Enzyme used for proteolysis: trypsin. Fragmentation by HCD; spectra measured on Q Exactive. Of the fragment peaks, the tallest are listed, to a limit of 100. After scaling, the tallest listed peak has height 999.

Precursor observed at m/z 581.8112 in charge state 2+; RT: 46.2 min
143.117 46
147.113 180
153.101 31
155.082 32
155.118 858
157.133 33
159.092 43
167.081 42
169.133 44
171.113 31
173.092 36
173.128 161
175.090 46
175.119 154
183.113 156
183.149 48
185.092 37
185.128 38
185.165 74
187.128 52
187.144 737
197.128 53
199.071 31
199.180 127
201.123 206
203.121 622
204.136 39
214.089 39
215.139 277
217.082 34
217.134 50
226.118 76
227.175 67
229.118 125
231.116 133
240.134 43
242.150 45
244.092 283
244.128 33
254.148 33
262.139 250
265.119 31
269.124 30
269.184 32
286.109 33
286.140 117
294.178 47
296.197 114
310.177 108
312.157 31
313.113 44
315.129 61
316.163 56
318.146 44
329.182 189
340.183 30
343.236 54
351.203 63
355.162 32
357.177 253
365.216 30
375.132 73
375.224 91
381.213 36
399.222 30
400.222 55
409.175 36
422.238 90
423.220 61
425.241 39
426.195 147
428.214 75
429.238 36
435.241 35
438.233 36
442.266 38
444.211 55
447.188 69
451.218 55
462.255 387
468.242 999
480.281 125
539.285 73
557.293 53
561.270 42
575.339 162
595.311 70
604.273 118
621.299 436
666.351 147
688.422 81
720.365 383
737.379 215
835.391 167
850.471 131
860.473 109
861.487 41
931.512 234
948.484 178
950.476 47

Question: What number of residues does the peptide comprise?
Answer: The peptide has 10 residues.

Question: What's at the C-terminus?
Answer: Arginine [R].

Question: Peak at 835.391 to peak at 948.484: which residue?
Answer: Taking the difference yields 113.093, in agreement with leucine or isoleucine (L/I), residue mass 113.084.

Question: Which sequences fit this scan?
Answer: TLLDVPGYER, 0.98

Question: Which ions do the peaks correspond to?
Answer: 187.144 -> a2, 621.299 -> y5, 720.365 -> y6, 215.139 -> b2, 948.484 -> y8, 835.391 -> y7, 175.119 -> y1, 604.273 -> y5-NH3, 447.188 -> int. PGYE, 197.128 -> b2-H2O, 318.146 -> int. PGY, 425.241 -> b4-H2O, 254.148 -> int. VPG, 312.157 -> int. DVP
Likely co-fragmented peptide: VTIIAADGLYK, charge 2, m/z 582.34; its peaks: 147.113 -> y1, 201.123 -> b2, 310.177 -> y2, 480.281 -> y4, 595.311 -> y5, 737.379 -> y7, 850.471 -> y8